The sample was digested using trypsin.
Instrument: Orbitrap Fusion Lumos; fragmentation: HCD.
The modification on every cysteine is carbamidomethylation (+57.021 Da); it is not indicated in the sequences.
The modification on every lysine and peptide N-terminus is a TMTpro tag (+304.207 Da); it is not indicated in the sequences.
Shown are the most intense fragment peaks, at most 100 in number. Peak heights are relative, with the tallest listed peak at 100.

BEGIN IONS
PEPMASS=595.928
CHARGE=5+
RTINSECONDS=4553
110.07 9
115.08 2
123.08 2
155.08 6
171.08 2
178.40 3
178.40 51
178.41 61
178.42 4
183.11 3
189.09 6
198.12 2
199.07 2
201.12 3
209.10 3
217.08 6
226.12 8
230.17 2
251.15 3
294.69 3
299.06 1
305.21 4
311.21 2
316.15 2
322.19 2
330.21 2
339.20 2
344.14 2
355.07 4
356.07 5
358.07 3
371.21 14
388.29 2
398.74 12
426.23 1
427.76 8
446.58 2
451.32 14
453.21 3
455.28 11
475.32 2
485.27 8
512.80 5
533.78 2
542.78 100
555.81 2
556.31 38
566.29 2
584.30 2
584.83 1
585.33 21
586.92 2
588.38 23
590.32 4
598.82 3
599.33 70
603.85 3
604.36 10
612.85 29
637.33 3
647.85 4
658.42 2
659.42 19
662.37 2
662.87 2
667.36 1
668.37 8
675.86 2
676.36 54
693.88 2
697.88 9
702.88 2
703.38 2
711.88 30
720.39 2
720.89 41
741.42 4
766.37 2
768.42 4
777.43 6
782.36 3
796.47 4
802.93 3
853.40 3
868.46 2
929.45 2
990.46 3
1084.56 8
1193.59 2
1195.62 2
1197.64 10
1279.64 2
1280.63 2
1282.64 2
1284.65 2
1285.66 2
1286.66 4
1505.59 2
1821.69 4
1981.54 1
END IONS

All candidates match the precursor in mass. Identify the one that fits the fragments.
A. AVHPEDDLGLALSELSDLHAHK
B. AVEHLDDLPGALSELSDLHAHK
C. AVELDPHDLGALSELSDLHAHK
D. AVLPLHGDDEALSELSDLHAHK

The answer is B. Count of matched b and y ions: 18 for A, 27 for B, 20 for C and 19 for D.

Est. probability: 0.99
Fragment ions: 451.32: y1+ +K | 588.38: y2+ +H | 294.69: y2++ | 659.42: y3+ +A | 330.21: y3++ | 796.47: y4+ +H | 398.74: y4++ | 455.28: y5++ +L | 512.80: y6++ +D | 556.31: y7++ +S | 612.85: y8++ +L | 720.89: y10++ +SE | 777.43: y11++ +L | 475.32: b2+ +AV | 604.36: b3+ +E | 741.42: b4+ +H | 371.21: b4++ | 427.76: b5++ +L | 485.27: b6++ +D | 1084.56: b7+ +D | 542.78: b7++ | 1197.64: b8+ +L | 599.33: b8++ | 647.85: b9++ +P | 676.36: b10++ +G | 711.88: b11++ +A | 768.42: b12++ +L | 603.85: y8-H2O++ | 668.37: y9-H2O++ | 533.78: b7-H2O++ | 590.32: b8-H2O++ | 667.36: b10-H2O++ | 702.88: b11-H2O++ | 802.93: b13-H2O++ | 155.08: int(PG) | 183.11: int(LS-H2O) | 189.09: int(SE-CO) | 199.07: int(SE-H2O) | 201.12: int(LS) | 209.10: int(HA) | 217.08: int(SE) | 226.12: int(PGA) | 251.15: int(HL) | 316.15: int(LSD) | 322.19: int(LHA) | 339.20: int(LPGA) | 344.14: int(LDD) | 426.23: int(PGALS) | 453.21: int(SDLH) | 110.07: immonium H | 305.21: tag ion | 703.38: b11-H2O++ isotope